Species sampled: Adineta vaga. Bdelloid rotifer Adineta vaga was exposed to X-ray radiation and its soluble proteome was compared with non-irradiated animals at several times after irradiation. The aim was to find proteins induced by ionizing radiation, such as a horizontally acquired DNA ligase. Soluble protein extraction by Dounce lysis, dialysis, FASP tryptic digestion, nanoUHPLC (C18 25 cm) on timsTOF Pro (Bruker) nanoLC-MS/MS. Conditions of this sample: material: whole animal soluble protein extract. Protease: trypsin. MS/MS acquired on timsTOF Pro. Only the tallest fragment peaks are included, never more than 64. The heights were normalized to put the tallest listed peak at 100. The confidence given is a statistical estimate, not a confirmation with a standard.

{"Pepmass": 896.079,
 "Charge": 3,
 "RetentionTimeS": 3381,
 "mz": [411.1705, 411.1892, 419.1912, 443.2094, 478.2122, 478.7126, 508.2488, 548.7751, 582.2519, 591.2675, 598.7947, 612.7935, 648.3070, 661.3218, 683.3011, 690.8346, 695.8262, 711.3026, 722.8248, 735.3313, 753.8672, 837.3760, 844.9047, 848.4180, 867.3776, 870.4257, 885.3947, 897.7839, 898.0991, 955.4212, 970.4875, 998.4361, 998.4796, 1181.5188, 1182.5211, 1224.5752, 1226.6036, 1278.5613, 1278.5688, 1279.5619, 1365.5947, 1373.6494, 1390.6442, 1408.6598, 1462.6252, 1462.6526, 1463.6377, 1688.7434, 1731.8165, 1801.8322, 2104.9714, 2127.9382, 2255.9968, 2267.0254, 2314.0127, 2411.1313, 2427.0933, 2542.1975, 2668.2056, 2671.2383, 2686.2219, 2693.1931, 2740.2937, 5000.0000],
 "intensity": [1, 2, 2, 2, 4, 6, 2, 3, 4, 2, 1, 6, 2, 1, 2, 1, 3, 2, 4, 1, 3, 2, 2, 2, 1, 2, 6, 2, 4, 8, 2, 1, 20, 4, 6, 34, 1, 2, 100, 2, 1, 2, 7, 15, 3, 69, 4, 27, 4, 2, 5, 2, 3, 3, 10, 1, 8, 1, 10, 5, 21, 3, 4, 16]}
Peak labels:
419.1912 → y_3
582.2519 → y_4
711.3026 → y_5
955.4212 → y_7
478.2122 → y_7(2+)
1181.5188 → y_9
591.2675 → y_9(2+)
1278.5613 → y_10
1365.5947 → y_11
683.3011 → y_11(2+)
1462.6526 → y_12
1688.7434 → y_14
1801.8322 → y_15
885.3947 → b_9
998.4796 → b_10
1224.5752 → b_12
612.7935 → b_12(2+)
661.3218 → b_13(2+)
1408.6598 → b_14
1731.8165 → b_17
2104.9714 → b_20
722.8248 → y_12-H2O(2+)
867.3776 → b_9-H2O
1390.6442 → b_14-H2O
695.8262 → b_14-H2O(2+)
970.4875 → a_10
2686.2219 → prec
411.1892 → PEPS internal
1279.5619 → y_10+i
Top hit: AGGPTKEEDLPEPSPPEPFEYRDE
Estimated probability: 0.90
Bonds covered: 10 of 23
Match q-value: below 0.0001
Neutral mass: 2685.215 Da
Order not shown by the fragments: A1-D9, P11-E12, P16-E17, P18-F19, R22-E24